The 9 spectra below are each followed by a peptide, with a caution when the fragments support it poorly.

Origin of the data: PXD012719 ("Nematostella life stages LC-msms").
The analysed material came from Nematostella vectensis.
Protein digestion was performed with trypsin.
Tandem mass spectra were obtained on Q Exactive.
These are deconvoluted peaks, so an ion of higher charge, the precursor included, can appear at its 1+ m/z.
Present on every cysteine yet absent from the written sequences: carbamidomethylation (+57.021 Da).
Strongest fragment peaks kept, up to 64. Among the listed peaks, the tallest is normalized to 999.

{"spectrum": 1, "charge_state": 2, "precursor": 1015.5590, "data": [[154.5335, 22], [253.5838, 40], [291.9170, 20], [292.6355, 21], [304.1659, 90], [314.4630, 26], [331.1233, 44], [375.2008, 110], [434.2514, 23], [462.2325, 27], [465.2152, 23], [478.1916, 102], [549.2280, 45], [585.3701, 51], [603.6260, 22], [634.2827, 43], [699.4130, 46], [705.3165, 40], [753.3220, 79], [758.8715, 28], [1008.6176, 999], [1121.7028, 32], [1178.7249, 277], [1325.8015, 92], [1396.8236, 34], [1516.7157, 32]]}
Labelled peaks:
ion	m/z
y(5)+	585.3701
y(6)+	699.4130
y(9)+	1008.6176
y(10)+	1121.7028
y(11)+	1178.7249
y(12)+	1325.8015
y(13)+	1396.8236
b(2)+	304.1659
b(3)+	375.2008
b(4)+	462.2325
b(6)+	634.2827
b(7)+	705.3165
ASGD internal	331.1233
Match: (carb)-LFASGDAFGIPLVNPLTVR - strong
Modified residues: carbamylation on the N-terminus; Molecular formula: C94H148N24O26; Cleavages seen: 10 of 18; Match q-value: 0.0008; Taxon: Nematostella vectensis; Order not fixed by the main ion series: L1-F2, G5-D6, P11-V13, P15-R19

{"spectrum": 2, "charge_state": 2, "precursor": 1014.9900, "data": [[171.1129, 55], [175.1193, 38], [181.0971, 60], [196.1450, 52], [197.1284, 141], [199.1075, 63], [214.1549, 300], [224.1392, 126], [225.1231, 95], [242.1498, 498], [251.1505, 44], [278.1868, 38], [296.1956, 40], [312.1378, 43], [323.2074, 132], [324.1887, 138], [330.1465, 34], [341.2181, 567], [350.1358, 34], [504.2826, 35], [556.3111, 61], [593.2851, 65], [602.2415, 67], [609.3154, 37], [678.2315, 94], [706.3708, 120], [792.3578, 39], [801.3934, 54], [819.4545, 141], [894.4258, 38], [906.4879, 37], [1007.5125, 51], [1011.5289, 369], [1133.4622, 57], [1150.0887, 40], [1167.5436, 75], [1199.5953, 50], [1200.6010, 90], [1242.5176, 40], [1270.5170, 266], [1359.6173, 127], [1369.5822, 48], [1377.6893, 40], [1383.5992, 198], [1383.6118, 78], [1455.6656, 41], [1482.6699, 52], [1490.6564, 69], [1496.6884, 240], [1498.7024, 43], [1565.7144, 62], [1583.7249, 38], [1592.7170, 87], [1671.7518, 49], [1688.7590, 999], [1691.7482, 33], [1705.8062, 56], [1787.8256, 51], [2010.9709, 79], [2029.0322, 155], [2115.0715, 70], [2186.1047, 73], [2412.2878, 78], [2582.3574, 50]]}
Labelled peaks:
ion	m/z
y(5)+	556.3111
y(7)+	801.3934
y(9)+	1011.5289
y(11)+	1199.5953
y(12)+	1359.6173
y(13)+	1490.6564
y(15)+	1688.7590
y(16)+	1787.8256
y(16)++	894.4258
b(2)+	242.1498
b(3)+	341.2181
y(15)-NH3+	1671.7518
b(2)-H2O+	224.1392
b(2)-NH3+	225.1231
b(3)-H2O+	323.2074
b(3)-NH3+	324.1887
b(13)-H2O+	1455.6656
b(14)-H2O+	1592.7170
b(15)-H2O+	1705.8062
a(2)+	214.1549
PT-CO internal	171.1129
PT-H2O internal	181.0971
VP internal	197.1284
PT internal	199.1075
HL internal	251.1505
PTM-H2O internal	312.1378
PTM internal	330.1465
PLNMH internal	593.2851
PLNMHL internal	706.3708
Match: QLVPTMCGMPLNMHLISS - strong
Modified residues: only the fixed ones; Molecular formula: C86H145N23O25S4; Cleavages seen: 8 of 17; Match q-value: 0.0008; Taxon: Nematostella vectensis; Order not fixed by the main ion series: Q1-L2, P4-T5, G8-M9, P10-L11, N12-M13, H14-S18

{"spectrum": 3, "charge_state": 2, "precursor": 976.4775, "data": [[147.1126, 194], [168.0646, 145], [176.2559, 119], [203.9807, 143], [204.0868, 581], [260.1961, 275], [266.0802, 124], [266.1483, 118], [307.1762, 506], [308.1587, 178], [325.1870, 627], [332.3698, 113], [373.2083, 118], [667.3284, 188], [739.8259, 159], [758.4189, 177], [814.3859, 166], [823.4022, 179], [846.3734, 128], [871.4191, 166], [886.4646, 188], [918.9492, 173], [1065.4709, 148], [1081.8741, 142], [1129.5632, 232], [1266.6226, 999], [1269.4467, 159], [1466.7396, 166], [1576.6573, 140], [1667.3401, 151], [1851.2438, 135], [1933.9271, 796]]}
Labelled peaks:
ion	m/z
y(1)+	147.1126
y(2)+	260.1961
y(8)+	758.4189
y(10)+	886.4646
y(12)+	1129.5632
y(13)+	1266.6226
y(15)+	1466.7396
y(18)++	918.9492
b(3)+	325.1870
b(9)+	1065.4709
b(15)++	739.8259
b(17)++	846.3734
b(3)-H2O+	307.1762
b(3)-NH3+	308.1587
b(6)-H2O+	667.3284
Match: NPICSIHDQGAGGNGNVLK picked at isotope +1 - very strong
Modified residues: only the fixed ones; Molecular formula: C80H131N27O28S; Cleavages seen: 10 of 18; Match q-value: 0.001; Taxon: Nematostella vectensis; Order not fixed by the main ion series: P2-I3, S5-I6, D8-Q9, G10-A11, G12-G15, N16-V17

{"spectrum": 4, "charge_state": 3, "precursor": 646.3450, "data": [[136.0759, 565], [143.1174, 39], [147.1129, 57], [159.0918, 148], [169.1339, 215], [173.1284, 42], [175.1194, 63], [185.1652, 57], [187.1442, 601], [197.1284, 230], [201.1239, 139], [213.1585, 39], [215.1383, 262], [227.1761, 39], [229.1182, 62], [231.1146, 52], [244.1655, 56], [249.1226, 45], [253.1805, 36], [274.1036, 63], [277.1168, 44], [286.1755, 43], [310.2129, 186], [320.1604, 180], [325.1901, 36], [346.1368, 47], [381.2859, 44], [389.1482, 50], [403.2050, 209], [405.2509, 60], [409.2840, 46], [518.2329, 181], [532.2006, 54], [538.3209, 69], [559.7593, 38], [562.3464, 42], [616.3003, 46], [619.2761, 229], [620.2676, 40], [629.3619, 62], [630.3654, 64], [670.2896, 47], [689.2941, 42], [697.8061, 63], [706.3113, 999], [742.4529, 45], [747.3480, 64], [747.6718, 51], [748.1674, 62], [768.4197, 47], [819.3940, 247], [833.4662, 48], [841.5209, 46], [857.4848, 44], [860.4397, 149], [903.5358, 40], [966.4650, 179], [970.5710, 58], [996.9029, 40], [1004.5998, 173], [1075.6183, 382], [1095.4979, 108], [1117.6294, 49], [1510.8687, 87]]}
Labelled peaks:
ion	m/z
y(1)+	175.1194
y(3)+	403.2050
y(4)+	518.2329
y(5)+	619.2761
y(6)+	706.3113
y(7)+	819.3940
y(8)+	966.4650
y(9)+	1095.4979
b(3)+	320.1604
b(6)+	629.3619
b(7)+	742.4529
b(8)+	841.5209
b(9)+	970.5710
b(10)+	1117.6294
y(6)-NH3+	689.2941
PV-CO internal	169.1339
LS-CO internal	173.1284
VL-CO internal	185.1652
PV internal	197.1284
LS internal	201.1239
VL internal	213.1585
VE internal	229.1182
EF-CO internal	249.1226
EF internal	277.1168
LPV internal	310.2129
PVLV internal	409.2840
PVLVE internal	538.3209
imm. Y	136.0759
b(6)+ 13C	630.3654
Match: VGYLPVLVEFLSTDNNR picked at isotope +1 - very strong
Modified residues: none; Molecular formula: C88H138N22O27; Cleavages seen: 11 of 16; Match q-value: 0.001; Taxon: Nematostella vectensis; Order not fixed by the main ion series: V1-Y3, L4-V6

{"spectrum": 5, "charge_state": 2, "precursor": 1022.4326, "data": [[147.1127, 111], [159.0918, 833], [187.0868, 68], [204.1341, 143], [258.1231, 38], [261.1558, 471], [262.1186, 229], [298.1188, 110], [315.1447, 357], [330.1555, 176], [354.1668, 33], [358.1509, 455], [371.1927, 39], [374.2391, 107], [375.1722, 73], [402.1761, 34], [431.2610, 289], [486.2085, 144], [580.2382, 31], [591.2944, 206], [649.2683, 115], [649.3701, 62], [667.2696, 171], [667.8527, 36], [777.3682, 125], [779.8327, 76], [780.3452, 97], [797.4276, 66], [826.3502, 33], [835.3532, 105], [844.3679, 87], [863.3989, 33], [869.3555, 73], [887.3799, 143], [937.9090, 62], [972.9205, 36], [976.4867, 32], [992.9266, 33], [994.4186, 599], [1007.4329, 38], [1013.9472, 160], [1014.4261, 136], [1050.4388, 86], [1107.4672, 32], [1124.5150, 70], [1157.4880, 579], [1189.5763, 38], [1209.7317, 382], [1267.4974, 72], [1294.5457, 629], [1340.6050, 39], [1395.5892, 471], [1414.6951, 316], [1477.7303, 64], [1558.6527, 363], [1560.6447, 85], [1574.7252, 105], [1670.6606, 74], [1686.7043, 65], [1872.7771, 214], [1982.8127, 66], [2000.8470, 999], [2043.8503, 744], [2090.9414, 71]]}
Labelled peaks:
ion	m/z
y(1)+	147.1127
y(2)+	204.1341
y(3)+	261.1558
y(4)+	374.2391
y(5)+	431.2610
y(6)+	591.2944
y(7)+	777.3682
y(9)+	994.4186
y(10)+	1157.4880
y(11)+	1294.5457
y(12)+	1395.5892
y(13)+	1558.6527
y(13)++	779.8327
y(14)+	1686.7043
y(15)+	1872.7771
b(3)+	358.1509
b(4)+	486.2085
b(5)+	649.2683
b(7)+	887.3799
b(8)+	1050.4388
b(9)+	1107.4672
b(10)+	1267.4974
y(14)-NH3++	835.3532
a(3)+	330.1555
prec+	2043.8503
AW internal	258.1231
WQ internal	315.1447
YTH internal	402.1761
imm. W	159.0918
Match: (carb)-GAWQYTHYGCWCGLGGK - strong
Modified residues: carbamylation on the N-terminus; Molecular formula: C91H122N26O25S2; Cleavages seen: 15 of 16; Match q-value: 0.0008; Taxon: Nematostella vectensis; Order not fixed by the main ion series: G1-A2

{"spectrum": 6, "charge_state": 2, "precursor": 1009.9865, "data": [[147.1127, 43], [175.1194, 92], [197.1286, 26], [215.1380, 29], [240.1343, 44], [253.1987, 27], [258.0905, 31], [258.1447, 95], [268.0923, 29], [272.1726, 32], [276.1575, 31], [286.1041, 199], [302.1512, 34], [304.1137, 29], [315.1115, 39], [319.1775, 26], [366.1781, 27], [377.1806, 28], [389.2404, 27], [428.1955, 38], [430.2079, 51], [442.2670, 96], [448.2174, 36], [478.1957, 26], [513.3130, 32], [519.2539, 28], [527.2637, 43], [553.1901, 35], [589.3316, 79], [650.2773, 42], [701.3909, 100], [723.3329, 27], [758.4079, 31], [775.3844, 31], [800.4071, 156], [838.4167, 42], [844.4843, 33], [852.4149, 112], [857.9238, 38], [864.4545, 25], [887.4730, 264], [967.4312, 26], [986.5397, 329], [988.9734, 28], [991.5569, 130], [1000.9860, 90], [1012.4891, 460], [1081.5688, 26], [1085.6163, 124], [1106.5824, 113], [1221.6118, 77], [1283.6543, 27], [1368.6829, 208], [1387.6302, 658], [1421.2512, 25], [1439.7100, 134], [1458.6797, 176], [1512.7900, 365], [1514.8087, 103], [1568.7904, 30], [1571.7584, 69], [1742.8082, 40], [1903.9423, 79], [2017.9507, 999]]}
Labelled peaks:
ion	m/z
y(1)+	175.1194
y(5)+	800.4071
y(7)+	1012.4891
y(10)+	1387.6302
y(11)+	1458.6797
y(12)+	1571.7584
b(2)+	319.1775
b(3)+	448.2174
b(2)-NH3+	302.1512
b(3)-H2O+	430.2079
prec-H2O++	1000.9860
KELA internal	442.2670
Match: (carb)-FKELAPYDPDWYYIR - moderate; else FK(carb)ELAPYDPDWYYIR - very weak
The peaks do not settle the modification site.
Taxon: Nematostella vectensis

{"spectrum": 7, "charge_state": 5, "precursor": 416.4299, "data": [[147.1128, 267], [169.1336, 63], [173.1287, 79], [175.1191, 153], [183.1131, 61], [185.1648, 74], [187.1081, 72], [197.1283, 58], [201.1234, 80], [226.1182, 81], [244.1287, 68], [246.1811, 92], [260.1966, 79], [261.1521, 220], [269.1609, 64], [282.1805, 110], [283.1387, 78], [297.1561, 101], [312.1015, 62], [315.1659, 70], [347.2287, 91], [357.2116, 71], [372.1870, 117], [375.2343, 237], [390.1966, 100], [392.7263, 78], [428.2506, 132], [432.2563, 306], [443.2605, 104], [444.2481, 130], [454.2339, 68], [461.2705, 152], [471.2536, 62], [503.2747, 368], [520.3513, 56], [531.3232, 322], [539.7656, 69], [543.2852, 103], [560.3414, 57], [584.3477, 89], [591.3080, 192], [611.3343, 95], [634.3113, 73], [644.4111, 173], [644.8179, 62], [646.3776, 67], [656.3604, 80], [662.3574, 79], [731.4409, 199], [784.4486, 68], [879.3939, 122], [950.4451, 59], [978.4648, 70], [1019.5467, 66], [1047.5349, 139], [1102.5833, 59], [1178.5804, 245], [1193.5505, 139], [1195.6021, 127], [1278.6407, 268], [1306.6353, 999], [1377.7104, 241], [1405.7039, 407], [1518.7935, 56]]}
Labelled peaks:
ion	m/z
y(1)+	147.1128
y(2)+	246.1811
y(3)+	347.2287
y(4)+	461.2705
y(5)+	560.3414
b(3)+	357.2116
b(4)+	428.2506
b(9)+	1047.5349
b(10)+	1178.5804
b(11)+	1306.6353
b(12)+	1405.7039
b(13)+	1518.7935
y(4)-H2O+	443.2605
y(4)-NH3+	444.2481
b(11)-H2O++	644.8179
a(2)+	201.1234
a(9)+	1019.5467
a(11)+	1278.6407
a(12)+	1377.7104
DKA internal	315.1659
Match: LDKAPTFHHMQVLVNTVK - very strong
Modified residues: none; Molecular formula: C94H152N26O25S; Cleavages seen: 11 of 17; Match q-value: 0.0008; Taxon: Nematostella vectensis; Order not fixed by the main ion series: L1-K3, P5-H9

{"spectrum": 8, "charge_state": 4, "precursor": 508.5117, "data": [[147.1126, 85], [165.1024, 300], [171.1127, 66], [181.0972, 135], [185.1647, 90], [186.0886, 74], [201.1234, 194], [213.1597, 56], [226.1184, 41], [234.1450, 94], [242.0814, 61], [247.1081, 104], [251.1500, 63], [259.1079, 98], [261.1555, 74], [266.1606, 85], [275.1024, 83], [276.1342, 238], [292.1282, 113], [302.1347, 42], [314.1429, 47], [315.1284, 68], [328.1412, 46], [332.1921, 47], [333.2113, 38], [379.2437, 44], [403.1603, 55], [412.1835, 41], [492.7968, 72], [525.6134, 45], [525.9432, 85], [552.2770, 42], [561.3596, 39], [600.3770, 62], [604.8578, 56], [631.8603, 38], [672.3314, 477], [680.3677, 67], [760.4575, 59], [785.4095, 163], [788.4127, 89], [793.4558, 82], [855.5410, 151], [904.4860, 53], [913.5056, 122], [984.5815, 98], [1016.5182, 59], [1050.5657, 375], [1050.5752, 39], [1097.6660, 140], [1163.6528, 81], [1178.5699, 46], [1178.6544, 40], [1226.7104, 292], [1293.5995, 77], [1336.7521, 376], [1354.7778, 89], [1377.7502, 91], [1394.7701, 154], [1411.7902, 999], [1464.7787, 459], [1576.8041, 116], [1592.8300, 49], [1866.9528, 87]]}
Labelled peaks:
ion	m/z
y(1)+	147.1126
y(2)+	261.1555
y(3)+	332.1921
y(6)+	672.3314
y(7)+	785.4095
y(8)+	913.5056
y(9)+	1050.5657
y(10)+	1163.6528
y(11)++	631.8603
y(12)+	1377.7502
y(13)+	1464.7787
y(14)+	1592.8300
b(2)+	276.1342
y(14)-NH3++	788.4127
y(16)-NH3+	1866.9528
b(2)-NH3+	259.1079
SDV internal	302.1347
NEA internal	315.1284
IHK internal	379.2437
PNEA internal	412.1835
Match: FQYQSDVIHKIPNEANK - very strong
Modified residues: none; Molecular formula: C91H139N25O28; Cleavages seen: 13 of 16; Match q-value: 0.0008; Taxon: Nematostella vectensis; Order not fixed by the main ion series: F1-Q2, P12-E14

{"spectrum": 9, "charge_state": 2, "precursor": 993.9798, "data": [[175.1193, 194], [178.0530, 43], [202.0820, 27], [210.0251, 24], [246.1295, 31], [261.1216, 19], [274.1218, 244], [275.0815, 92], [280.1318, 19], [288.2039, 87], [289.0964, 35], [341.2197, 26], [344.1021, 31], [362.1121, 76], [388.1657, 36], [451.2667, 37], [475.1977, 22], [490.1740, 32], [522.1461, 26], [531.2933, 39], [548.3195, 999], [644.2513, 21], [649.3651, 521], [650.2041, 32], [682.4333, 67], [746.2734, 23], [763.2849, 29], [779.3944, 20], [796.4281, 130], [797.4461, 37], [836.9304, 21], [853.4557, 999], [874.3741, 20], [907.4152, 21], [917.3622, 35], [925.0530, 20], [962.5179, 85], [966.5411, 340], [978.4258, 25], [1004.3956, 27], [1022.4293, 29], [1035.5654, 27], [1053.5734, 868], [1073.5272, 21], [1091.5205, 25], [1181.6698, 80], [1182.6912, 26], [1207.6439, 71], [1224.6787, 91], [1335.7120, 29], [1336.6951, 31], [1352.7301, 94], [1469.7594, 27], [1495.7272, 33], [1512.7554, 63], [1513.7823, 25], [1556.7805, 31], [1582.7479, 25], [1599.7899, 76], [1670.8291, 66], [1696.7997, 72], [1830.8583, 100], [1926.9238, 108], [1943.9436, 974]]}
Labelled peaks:
ion	m/z
y(1)+	175.1193
y(2)+	288.2039
y(3)+	451.2667
y(4)+	548.3195
y(5)+	649.3651
y(6)+	796.4281
y(7)+	853.4557
y(8)+	966.5411
y(9)+	1053.5734
y(10)+	1224.6787
y(11)+	1352.7301
y(12)+	1512.7554
y(13)+	1599.7899
b(2)+	274.1218
b(3)+	388.1657
b(4)+	475.1977
b(6)+	763.2849
y(4)-NH3+	531.2933
y(9)-H2O+	1035.5654
y(10)-NH3+	1207.6439
y(11)-NH3+	1335.7120
y(12)-NH3+	1495.7272
y(14)-NH3+	1696.7997
b(7)-NH3+	917.3622
b(8)-NH3+	1004.3956
a(2)+	246.1295
NS internal	202.0820
PY internal	261.1216
CN internal	275.0815
CQ internal	289.0964
CNS-H2O internal	344.1021
CNS internal	362.1121
NSCQ internal	490.1740
CNSC internal	522.1461
Match: ICNSCQK(carb)SLGFTPYLR - strong
Modified residues: carbamylation on K7; Molecular formula: C85H135N25O26S2; Cleavages seen: 14 of 15; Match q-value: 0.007; Taxon: Nematostella vectensis; Order not fixed by the main ion series: I1-C2